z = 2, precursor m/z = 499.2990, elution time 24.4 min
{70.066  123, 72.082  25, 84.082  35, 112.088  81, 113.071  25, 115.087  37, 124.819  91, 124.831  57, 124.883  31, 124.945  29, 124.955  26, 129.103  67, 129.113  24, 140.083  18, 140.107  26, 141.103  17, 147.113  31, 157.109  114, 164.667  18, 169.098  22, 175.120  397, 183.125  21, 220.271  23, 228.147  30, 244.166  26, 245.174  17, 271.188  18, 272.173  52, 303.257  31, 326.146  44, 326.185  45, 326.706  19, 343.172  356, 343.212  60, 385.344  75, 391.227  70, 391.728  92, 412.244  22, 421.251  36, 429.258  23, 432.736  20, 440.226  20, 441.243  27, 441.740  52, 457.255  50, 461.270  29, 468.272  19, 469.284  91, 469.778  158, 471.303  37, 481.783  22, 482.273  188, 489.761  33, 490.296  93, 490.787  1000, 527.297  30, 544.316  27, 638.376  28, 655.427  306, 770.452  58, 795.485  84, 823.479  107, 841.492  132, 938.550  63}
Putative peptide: RADK(prop)KPAR
Confidence: probable, 90%
Molecular formula: C42H76N16O12; Backbone bonds with an ion: 6 of 7; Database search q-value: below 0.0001; From protein: Histone H1.10 (H1-10, Q92522); Organism: Homo sapiens; Residues whose order the peaks leave open: P6-A7
Peaks accounted for:
70.066	imm. P
84.082	imm. K-NH3
112.088	imm. R-NH3
129.113	a1
141.103	int(PA-CO)
157.109	y1-H2O
169.098	int(PA)
175.120	y1
228.147	b2
326.146	b3-NH3
326.185	y3-NH3
343.172	b3
343.212	y3
412.244	b7(2+)
421.251	y7(2+)
471.303	y4
490.296	prec-H2O(2+)
490.787	prec-NH3(2+)
527.297	b4
655.427	y5
770.452	y6
795.485	a7
823.479	b7
841.492	y7

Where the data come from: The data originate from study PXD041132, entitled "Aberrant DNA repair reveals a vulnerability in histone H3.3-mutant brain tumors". The sample was prepared from Homo sapiens. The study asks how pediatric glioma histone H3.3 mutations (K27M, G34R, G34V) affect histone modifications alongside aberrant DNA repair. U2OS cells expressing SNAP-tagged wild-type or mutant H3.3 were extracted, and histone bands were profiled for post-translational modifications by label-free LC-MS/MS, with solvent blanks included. Sample details: strain: U2OS; material: cells (histone gel bands from total extract). Proteins were digested with trypsin. Fragment spectra were generated by HCD and measured on Q Exactive HF.